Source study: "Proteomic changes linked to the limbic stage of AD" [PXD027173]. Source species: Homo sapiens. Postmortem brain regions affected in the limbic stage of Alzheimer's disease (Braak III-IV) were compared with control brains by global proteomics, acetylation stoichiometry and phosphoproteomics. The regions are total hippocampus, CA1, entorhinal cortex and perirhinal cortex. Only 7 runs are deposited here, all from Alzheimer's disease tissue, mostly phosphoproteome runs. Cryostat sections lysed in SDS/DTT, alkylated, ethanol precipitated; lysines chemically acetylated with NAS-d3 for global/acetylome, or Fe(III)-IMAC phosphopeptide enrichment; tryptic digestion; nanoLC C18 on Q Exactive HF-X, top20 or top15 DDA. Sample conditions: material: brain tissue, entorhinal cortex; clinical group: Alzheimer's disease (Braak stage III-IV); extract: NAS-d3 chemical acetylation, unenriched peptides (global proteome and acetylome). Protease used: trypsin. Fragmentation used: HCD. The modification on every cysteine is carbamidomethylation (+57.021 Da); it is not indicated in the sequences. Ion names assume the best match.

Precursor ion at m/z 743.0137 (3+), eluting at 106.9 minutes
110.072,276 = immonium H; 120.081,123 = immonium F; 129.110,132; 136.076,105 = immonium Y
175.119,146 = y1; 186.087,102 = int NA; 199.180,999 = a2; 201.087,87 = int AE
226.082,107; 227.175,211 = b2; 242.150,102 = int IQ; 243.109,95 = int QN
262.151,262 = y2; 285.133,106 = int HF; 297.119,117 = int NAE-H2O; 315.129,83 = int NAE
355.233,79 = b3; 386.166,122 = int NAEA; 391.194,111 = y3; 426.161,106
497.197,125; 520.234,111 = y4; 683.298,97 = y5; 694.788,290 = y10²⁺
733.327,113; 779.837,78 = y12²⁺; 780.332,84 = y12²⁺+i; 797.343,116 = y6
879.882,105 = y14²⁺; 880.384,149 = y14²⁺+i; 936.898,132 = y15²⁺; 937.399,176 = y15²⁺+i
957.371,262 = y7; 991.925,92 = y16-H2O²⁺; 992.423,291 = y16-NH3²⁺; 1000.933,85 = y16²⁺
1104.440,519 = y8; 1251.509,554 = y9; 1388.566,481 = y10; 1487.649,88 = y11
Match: IIQNAEAVHFFCNYEESR
ID confidence: high
Close rivals: nothing close
Theoretical neutral mass: 2226.0164 Da; Matched intensity: 92%; Bonds covered: 15 of 17; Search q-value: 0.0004